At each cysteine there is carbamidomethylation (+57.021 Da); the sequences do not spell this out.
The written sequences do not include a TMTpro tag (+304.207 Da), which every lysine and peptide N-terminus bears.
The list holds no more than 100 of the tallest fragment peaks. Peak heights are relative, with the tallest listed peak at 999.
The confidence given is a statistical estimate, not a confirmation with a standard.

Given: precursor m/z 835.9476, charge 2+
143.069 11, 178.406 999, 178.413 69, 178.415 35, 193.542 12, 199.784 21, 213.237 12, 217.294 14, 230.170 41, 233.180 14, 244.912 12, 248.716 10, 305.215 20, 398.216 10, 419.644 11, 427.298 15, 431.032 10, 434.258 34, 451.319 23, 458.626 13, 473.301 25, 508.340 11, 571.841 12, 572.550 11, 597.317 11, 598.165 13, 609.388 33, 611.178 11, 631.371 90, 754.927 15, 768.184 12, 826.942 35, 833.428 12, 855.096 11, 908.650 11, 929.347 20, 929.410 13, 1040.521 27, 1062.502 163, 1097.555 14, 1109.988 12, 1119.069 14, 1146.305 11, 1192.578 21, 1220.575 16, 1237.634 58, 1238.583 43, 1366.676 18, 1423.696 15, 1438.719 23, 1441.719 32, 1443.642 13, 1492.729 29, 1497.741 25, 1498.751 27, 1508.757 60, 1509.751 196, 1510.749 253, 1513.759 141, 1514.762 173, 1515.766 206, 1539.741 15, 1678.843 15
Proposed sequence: EYQLSDSAK, carrying a sodium ion in place of a proton (+21.982 Da) at an undetermined site 40%
Observed mass: 1669.881 Da
Identified fragments: 305.22 (tag ion) | 434.26 (b1) | 451.32 (y1) | 597.32 (b2) | 609.39 (y3) | 826.94 (parent-H2O++) | 833.43 (y5) | 1062.50 (b6) | 1192.58 (a8) | 1220.58 (b8) | 1237.63 (y8)

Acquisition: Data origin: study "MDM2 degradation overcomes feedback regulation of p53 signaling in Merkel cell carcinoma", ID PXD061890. Taxonomy: Homo sapiens. Peptides were produced with trypsin as the protease. Acquisition details: instrument Orbitrap Fusion Lumos, fragmentation HCD.